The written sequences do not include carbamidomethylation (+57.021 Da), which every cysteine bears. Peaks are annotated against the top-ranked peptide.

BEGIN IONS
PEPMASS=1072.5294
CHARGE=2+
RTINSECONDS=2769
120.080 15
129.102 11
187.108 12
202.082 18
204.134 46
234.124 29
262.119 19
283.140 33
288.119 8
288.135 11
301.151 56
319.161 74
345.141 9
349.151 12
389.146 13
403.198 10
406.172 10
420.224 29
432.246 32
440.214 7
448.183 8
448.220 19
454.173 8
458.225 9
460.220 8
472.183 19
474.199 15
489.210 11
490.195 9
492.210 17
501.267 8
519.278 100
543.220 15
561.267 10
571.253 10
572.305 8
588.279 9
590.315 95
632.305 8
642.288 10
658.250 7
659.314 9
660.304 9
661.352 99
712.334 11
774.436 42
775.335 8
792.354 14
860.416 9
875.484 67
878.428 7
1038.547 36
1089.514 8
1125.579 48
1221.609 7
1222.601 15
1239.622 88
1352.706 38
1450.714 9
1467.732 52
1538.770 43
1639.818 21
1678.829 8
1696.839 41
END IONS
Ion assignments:
204.134  y2
319.161  y3
432.246  y4
519.278  y5
590.315  y6
661.352  y7
774.436  y8
875.484  y9
1038.547  y10
1125.579  y11
1239.622  y12
1352.706  y13
1467.732  y14
1538.770  y15
1639.818  y16
1696.839  y17
187.108  b2
301.151  b3
448.220  b4
792.354  b8
129.102  y1-H2O
501.267  y5-H2O
572.305  y6-H2O
1221.609  y12-H2O
1222.601  y12-NH3
1450.714  y14-NH3
1678.829  y17-H2O
283.140  b3-H2O
588.279  b6-H2O
659.314  b7-H2O
660.304  b7-NH3
420.224  a4
202.082  int(SN)
234.124  int(NF-CO)
262.119  int(NF)
288.119  int(TAD)
345.141  int(GTAD)
349.151  int(SNF)
406.172  int(SNFG)
120.080  immonium F
Best candidate: VSNFGTADINSYTLAASIDGK
Confidence: near certain, 99%
Formula: C93H146N24O34
Calculated mass: 2143.0433 Da
Error: +0.4 ppm
Share of listed intensity explained: 84%
Backbone bonds with an ion: 18 of 20
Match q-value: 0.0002

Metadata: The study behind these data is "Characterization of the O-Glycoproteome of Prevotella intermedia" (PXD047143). The biological material was derived from Prevotella intermedia ATCC 25611 = DSM 20706. Experimental condition: strain: ATCC 25611. Digested with trypsin. The mass spectrometer was Orbitrap Fusion Lumos.